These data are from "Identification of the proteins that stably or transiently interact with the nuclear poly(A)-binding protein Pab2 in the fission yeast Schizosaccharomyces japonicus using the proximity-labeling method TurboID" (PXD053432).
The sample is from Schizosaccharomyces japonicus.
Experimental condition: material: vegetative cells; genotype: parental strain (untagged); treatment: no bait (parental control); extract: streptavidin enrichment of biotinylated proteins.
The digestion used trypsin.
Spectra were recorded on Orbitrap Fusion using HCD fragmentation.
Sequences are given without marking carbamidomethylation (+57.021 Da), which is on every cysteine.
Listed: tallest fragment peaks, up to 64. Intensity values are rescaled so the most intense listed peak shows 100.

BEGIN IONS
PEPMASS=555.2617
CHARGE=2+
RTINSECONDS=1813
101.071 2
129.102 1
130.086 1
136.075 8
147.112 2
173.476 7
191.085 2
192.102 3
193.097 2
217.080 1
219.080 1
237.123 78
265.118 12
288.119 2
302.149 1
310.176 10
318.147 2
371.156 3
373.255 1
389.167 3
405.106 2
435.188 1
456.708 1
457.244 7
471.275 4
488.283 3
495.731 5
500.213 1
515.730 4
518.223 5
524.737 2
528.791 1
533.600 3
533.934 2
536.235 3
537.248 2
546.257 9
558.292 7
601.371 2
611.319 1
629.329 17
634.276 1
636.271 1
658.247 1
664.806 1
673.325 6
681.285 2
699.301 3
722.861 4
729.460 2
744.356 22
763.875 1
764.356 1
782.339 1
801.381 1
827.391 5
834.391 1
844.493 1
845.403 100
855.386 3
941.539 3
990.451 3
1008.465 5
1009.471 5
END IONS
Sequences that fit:
- TYTDATFYK (confident, 99%)
Formula: C52H72N10O17 | Precursor error: +1.0 ppm | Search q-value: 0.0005 | Species: Schizosaccharomyces japonicus | Observed mass: 1108.509 Da
Peak identities:
  129.10 y1-H2O
  130.09 y1-NH3
  136.08 immonium Y
  147.11 y1
  217.08 internal TD
  237.12 a2
  265.12 b2
  288.12 internal TDA
  310.18 y2
  389.17 internal TDAT
  435.19 internal DATF
  457.24 y3
  495.73 y8-H2O++
  546.26 parent-H2O++
  558.29 y4
  611.32 y5-H2O
  629.33 y5
  744.36 y6
  782.34 b7-H2O
  827.39 y7-H2O
  845.40 y7
  990.45 y8-H2O
  1008.47 y8
  1009.47 y8 13C
Probable second peptide in the scan: M(ox)AVCEDPDKLDVVR (3+, m/z 554.93): b2 219.08, b3 318.15, y3 373.26, y4 488.28, y5 601.37, y6 729.46, y7 844.49, y8 941.54